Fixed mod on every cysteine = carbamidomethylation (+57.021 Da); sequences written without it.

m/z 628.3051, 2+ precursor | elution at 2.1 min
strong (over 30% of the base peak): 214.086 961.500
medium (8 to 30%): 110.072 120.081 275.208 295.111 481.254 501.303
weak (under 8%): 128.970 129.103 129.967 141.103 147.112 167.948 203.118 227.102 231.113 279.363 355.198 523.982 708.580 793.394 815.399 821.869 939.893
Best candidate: FM[Oxidation]PAYEPEKK, 0.99
Mods: oxidation on M2
Molecular formula: C58H86N12O17S
Monoisotopic mass: 1254.5955 Da
Share of listed intensity explained: 50%
Backbone bonds with an ion: 4 of 9
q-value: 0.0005
Neutral mass: 1254.596 Da
Annotated peaks:
  147.112 y1
  275.208 y2
  501.303 y4
  961.500 y8
  481.254 y8^2
  295.111 b2
  129.103 y1-H2O
  231.113 b2-CH4SO
  227.102 internal-EP
  355.198 internal-PEK
  120.081 imm(F)

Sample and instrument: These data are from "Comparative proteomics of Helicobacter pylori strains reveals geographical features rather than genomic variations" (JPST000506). Conditions of this sample: organism: Helicobacter pylori. The sample was digested using trypsin.